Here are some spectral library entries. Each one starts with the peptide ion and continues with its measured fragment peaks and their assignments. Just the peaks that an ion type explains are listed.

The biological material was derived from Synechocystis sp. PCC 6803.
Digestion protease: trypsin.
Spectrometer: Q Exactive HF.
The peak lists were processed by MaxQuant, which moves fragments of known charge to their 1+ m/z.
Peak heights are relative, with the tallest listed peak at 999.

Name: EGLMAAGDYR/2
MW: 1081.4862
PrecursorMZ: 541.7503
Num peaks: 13
104.053 144 immonium M
136.076 102 immonium Y
169.061 132 b2-H2O
175.119 80 y1
187.071 285 b2
300.155 172 b3
338.182 961 y2
413.184 163 b4-H2O
484.223 63 b5-H2O
510.230 217 y4
581.267 723 y5
652.304 999 y6
783.344 760 y7
Estimated probability: 99%

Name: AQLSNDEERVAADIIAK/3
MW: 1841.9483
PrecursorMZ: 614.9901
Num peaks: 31
101.071 11 immonium Q
129.102 182 y1-H2O
130.086 100 y1-NH3
147.113 235 y1
172.108 41 a2
183.076 491 b2-NH3
200.103 999 b2
200.139 60 y2-H2O
201.123 45 y2-NH3
202.082 12 internal SN
218.150 303 y2
258.109 11 internal AAD
296.161 11 b3-NH3
300.155 19 internal ADI
313.186 76 b3
331.234 123 y3
342.202 11 internal DII
444.318 136 y4
559.345 19 y5
630.382 29 y6
701.419 16 y7
800.486 20 y8
813.922 12 y15-NH3++
1214.672 52 y11
1329.700 24 y12
1426.717 116 y13-NH3
1443.740 67 y13
1513.752 37 y14-NH3
1530.774 431 y14
1643.858 671 y15
1754.889 119 y16-NH3
Estimated probability: 99%

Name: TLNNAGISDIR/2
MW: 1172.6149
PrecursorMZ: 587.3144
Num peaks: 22
143.118 60 internal GI-CO
171.112 23 internal GI
175.119 146 y1
186.087 22 internal NA
187.144 999 a2
201.098 43 internal NN-CO
215.139 272 b2
228.134 57 internal LN
229.093 147 internal NN
288.203 724 y2
300.130 71 internal NNA
329.181 63 b3
403.230 26 y3
426.198 39 b4-NH3
443.225 37 b4
490.261 213 y4
603.346 73 y5
660.367 691 y6
731.404 277 y7
845.447 218 y8
942.462 122 y9-NH3
959.490 535 y9
Estimated probability: 99%